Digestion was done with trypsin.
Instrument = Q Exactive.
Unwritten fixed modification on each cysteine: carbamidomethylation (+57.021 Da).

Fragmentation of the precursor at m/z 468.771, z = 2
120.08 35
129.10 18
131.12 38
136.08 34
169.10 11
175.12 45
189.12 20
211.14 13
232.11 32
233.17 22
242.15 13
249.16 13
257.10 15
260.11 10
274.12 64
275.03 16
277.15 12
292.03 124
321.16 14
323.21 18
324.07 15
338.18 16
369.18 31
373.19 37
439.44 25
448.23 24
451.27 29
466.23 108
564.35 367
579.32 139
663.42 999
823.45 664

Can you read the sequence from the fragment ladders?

With a charge of 2+, the precursor at m/z 468.771 amounts to 935.527 Da as a neutral molecule.

y ions in order from the C-terminus, measured from water plus a proton (19.018):
y1 175.12: +156.10 = R
y2 338.18: +163.06 = Y
y3 451.27: +113.09 = L/I
y4 564.35: +113.08 = L/I
y5 663.42: +99.07 = V
y6 823.45: +160.03 = C(+57.02)
Last y -> MH+ (whole peptide): 113.08 = L/I

b ladder, read from the N-terminal end, beginning with a proton (1.007):
b2 274.12: +273.11 = tentatively C(+57.02) + L/I, or S + W, order unknown
b3 373.19: +99.07 = V

Calculated mass 935.526 Da; matched peptide LCVLLYR. These steps cannot tell L from I.

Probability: 0.99
Identified fragments: immonium Y = 136.08, y1+ = 175.12, internal CV-CO = 232.11, internal LY-CO = 249.16, internal CV = 260.11, b2+ = 274.12, internal LY = 277.15, y2-NH3+ = 321.16, y2+ = 338.18, b3+ = 373.19, y3+ = 451.27, y4+ = 564.35, y5+ = 663.42, y6+ = 823.45